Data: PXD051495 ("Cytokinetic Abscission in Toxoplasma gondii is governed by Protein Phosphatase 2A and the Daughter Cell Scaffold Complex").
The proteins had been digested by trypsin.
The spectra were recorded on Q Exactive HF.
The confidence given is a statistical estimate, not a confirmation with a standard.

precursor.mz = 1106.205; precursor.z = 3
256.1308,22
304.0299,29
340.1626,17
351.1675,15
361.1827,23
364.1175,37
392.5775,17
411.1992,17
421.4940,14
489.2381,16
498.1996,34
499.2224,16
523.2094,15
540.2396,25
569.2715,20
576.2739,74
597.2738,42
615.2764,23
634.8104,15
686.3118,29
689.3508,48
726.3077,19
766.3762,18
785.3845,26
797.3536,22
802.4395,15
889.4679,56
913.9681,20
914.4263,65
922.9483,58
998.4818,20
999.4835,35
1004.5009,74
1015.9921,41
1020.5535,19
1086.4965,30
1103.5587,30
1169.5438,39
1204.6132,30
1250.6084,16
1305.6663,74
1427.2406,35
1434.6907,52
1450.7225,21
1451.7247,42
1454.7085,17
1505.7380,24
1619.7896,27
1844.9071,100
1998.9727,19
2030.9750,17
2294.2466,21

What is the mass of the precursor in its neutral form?
The value is 3315.593 Da, the product of (m/z − 1.00728) and 3.

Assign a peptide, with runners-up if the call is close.
- EPAAM[+15.9949]VEAVTATVWPQNAETTVDSLLSQGER | 99%

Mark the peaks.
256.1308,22 ?
304.0299,29 ?
340.1626,17 internal-PQN
351.1675,15 b4-18
361.1827,23 y3
364.1175,37 ?
392.5775,17 ?
411.1992,17 internal-PQNA
421.4940,14 ?
489.2381,16 y4
498.1996,34 b5-18
499.2224,16 ?
523.2094,15 ?
540.2396,25 internal-PQNAE
569.2715,20 ?
576.2739,74 y5
597.2738,42 b6-18
615.2764,23 b6
634.8104,15 ?
686.3118,29 ?
689.3508,48 y6
726.3077,19 b7-18
766.3762,18 ?
785.3845,26 ?
797.3536,22 b8-18
802.4395,15 y7
889.4679,56 y8
913.9681,20 ?
914.4263,65 b9
922.9483,58 y17^2
998.4818,20 ?
999.4835,35 ?
1004.5009,74 y9
1015.9921,41 y18^2
1020.5535,19 ?
1086.4965,30 b11
1103.5587,30 y10
1169.5438,39 b12-18
1204.6132,30 y11
1250.6084,16 ?
1305.6663,74 y12
1427.2406,35 ?
1434.6907,52 y13
1450.7225,21 ?
1451.7247,42 ?
1454.7085,17 b14-18
1505.7380,24 y14
1619.7896,27 y15
1844.9071,100 y17
1998.9727,19 ?
2030.9750,17 y18
2294.2466,21 ?

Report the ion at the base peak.
m/z 1844.9071 = y17; the last 17 residues (PQNAETTVDSLLSQGER), charge 1+.

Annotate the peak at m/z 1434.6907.
The annotation at m/z 1434.6907 is y13, which stands for the last 13 residues (ETTVDSLLSQGER), charge 1+.